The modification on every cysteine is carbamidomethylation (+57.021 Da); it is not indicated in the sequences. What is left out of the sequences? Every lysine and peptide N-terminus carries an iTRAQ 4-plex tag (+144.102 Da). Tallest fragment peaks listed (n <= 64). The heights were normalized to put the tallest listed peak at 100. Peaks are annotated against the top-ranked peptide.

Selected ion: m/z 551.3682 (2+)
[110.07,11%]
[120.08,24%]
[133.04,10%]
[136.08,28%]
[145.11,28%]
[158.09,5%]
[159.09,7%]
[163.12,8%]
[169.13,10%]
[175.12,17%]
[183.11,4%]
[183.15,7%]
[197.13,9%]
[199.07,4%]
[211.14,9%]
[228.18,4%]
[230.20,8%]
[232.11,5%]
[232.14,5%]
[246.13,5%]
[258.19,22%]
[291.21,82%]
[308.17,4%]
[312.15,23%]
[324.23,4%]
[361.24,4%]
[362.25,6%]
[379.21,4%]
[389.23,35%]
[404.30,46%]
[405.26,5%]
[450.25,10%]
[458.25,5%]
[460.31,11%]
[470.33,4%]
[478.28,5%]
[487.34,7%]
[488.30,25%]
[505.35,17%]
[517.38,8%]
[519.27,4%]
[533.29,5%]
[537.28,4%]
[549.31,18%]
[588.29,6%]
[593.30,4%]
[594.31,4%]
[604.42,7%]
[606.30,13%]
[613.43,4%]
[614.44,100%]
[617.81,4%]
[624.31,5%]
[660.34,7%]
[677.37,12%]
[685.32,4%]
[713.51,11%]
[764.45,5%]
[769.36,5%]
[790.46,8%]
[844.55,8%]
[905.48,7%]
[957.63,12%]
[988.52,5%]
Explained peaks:
y1+ 291.21
y2+ 404.30
y3+ 517.38
y4+ 614.44
y5+ 713.51
y6+ 844.55
b1+ 258.19
b2+ 389.23
b3+ 488.30
a1+ 230.20
a2+ 361.24
a3+ 460.31
internal VP-CO 169.13
internal PL-CO 183.15
internal VP 197.13
internal PL 211.14
internal PLL 324.23
tag ion 145.11
Top candidate: LMVPLLK
Assignment confidence: 0.99
Modified residues: only the fixed ones
Calculated monoisotopic mass: 1100.7235 Da
Share of listed intensity explained: 54%
Bonds covered: 6 of 6
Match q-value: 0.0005
Precursor neutral mass: 1100.722 Da
Residues the ladder does not order: none

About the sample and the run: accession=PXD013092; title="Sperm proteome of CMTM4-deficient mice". Species of origin: Mus musculus. Sample conditions: material: sperm; itraq mix: Cmtm4 knockout and wild type. Protein cleavage by trypsin. The experiment used Q Exactive as its mass spectrometer.